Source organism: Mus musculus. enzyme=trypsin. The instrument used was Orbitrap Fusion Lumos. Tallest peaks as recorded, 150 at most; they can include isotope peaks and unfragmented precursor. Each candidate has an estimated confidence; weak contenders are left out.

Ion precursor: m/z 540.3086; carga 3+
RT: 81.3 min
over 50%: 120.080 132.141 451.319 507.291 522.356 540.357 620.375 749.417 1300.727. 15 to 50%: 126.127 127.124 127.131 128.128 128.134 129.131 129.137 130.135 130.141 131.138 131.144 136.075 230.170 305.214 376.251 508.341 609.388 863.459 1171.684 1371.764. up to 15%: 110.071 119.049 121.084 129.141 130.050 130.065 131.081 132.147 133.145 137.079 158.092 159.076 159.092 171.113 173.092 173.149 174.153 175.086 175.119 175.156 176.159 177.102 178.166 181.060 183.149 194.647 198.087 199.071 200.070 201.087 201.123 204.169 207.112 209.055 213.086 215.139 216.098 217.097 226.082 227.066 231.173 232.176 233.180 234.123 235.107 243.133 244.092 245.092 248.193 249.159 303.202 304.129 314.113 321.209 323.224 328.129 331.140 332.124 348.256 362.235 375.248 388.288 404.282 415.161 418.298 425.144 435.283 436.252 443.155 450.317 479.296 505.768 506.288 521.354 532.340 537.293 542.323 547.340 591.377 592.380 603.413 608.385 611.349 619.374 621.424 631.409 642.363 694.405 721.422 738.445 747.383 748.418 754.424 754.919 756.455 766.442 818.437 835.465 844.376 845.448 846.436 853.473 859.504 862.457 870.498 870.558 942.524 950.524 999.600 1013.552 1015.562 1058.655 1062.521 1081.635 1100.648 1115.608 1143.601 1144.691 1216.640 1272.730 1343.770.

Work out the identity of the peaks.
y_1 +K[+304.2071]	451.319
y_2 +A	522.356
y_3 +S	609.388
y_4 +F	756.455
y_5 +N	870.498
b_1 +[+304.2071]-A	376.251
b_2 +M	507.291
b_3 +I	620.375
b_4 +E	749.417
b_5 +N	863.459
y_3-H2O	591.377
y_4-H2O	738.445
y_5-NH3	853.473
b_5-H2O	845.448
b_5-NH3	846.436
a_1	348.256
a_2	479.296
a_3	592.380
a_4	721.422
a_5	835.465
internal-SA-CO	131.081
internal-SA	159.076
internal-FS-CO	207.112
internal-IE-CO	215.139
internal-EN-CO	216.098
internal-FS-H2O	217.097
internal-EN-H2O	226.082
internal-FS	235.107
internal-IE	243.133
internal-EN	244.092
immonium F	120.080
cleaved tag	305.214
reporter	126.127
reporter	127.124
reporter	127.131
reporter	128.128
reporter	128.134
reporter	129.131
reporter	129.137
reporter	129.141
reporter	130.135
reporter	130.141
reporter	131.138
reporter	131.144
reporter	132.141
reporter	132.147
reporter	133.145
immonium F 13C	121.084

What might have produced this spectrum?
[+304.2071]-AMIENFSAK[+304.2071] (prob. 99%)

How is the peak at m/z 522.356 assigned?
The peak at m/z 522.356 is assigned to y_2, which represents the last 2 residues (AK), charge 1+.